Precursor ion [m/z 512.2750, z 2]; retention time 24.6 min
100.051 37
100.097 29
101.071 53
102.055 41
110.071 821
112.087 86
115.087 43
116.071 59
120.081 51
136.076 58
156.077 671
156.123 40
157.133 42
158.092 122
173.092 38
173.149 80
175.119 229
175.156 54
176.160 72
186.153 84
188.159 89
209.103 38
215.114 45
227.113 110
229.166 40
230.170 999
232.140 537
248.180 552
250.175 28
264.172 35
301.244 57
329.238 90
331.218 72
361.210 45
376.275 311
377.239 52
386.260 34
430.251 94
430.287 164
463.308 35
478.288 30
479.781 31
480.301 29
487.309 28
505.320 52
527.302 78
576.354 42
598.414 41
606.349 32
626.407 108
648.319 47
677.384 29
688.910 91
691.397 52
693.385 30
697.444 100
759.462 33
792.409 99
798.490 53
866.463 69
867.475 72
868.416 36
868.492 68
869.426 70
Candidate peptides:
* (tmt)-FTQADGR (95%)
Modifications: a TMT 6/10/11-plex tag on the N-terminus | Theoretical neutral mass: 1022.5348 Da | Share of listed intensity explained: 32% | Cleavages seen: 6 of 6 | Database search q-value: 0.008
Peak assignments: 101.071 Imm-Q, 112.087 Imm-R-NH3, 120.081 Imm-F, 158.092 y1-NH3, 175.119 y1, 215.114 y2-NH3, 230.170 tag ion, 232.140 y2, 377.239 b1, 478.288 b2, 606.349 b3, 677.384 b4, 792.409 b5

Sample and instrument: The enzyme used for digestion was trypsin. Setup: Q Exactive, HCD.